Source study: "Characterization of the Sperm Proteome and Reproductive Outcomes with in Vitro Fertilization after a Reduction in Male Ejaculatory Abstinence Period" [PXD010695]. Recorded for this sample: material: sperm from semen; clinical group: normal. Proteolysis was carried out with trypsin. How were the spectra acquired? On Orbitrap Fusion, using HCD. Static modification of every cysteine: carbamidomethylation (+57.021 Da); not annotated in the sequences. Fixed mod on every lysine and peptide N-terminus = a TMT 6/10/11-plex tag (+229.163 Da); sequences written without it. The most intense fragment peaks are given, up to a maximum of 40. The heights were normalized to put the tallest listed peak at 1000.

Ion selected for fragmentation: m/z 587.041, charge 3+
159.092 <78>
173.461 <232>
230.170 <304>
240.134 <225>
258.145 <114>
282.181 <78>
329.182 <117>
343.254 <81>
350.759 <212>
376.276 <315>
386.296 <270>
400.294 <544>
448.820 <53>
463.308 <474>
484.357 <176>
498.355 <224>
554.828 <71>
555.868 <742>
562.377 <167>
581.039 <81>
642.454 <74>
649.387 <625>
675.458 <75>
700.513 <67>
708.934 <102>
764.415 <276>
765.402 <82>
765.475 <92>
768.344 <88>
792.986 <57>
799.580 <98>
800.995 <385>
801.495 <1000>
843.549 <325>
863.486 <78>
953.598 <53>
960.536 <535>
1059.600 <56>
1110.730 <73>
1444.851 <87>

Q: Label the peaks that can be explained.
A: 376.276 -> y1, 463.308 -> y2, 649.387 -> y3, 764.415 -> y4, 863.486 -> y5, 960.536 -> y6, 1059.600 -> y7, 708.934 -> y8^2+, 343.254 -> b1, 700.513 -> b2, 350.759 -> b2^2+, 799.580 -> b3, 400.294 -> b3^2+, 448.820 -> b4^2+, 498.355 -> b5^2+, 1110.730 -> b6, 555.868 -> b6^2+, 581.039 -> prec-H2O^3+, 159.092 -> immonium W, 230.170 -> whole tag

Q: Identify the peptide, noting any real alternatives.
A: IKVPVDWSK, very strong

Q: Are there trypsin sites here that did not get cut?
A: missed=1; after K2.

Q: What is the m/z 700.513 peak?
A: The ion at m/z 700.513 is b2, corresponding to the first 2 residues (IK), charge 1+.

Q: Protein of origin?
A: Plastin-3 (PLS3, P13797), residues 436 to 444.